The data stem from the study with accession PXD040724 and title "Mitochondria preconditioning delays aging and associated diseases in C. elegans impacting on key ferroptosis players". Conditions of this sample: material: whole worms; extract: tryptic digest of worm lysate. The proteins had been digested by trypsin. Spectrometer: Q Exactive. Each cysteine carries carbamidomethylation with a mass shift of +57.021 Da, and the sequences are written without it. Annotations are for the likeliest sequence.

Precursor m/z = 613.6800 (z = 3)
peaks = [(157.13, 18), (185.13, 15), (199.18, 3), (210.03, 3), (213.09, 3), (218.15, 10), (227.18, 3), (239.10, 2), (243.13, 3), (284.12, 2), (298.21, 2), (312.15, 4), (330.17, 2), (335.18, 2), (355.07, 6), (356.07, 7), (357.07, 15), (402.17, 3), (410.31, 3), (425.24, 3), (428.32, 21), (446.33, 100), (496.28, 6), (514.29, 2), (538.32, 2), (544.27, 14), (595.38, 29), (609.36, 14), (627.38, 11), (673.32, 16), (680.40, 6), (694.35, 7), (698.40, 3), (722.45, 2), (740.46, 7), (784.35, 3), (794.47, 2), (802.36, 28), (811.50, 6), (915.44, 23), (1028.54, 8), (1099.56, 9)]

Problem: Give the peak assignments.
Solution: 218.15 [y2 +AK] | 544.27 [y5 +NPD] | 673.32 [y6 +E] | 802.36 [y7 +E] | 915.44 [y8 +I] | 1028.54 [y9 +I] | 1099.56 [y10 +A] | 185.13 [b2 +AI] | 514.29 [b5 +VET] | 627.38 [b6 +I] | 740.46 [b7 +I] | 811.50 [b8 +A] | 784.35 [y7-H2O] | 496.28 [b5-H2O] | 609.36 [b6-H2O] | 722.45 [b7-H2O] | 157.13 [a2] | 199.18 [II-CO internal] | 213.09 [PD internal] | 227.18 [II internal] | 243.13 [IE internal] | 284.12 [PDA internal] | 298.21 [IIA internal] | 312.15 [VET-H2O internal] | 330.17 [VET internal]

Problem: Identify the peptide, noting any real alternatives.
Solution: AIVETIIAIIEENPDAK, 90%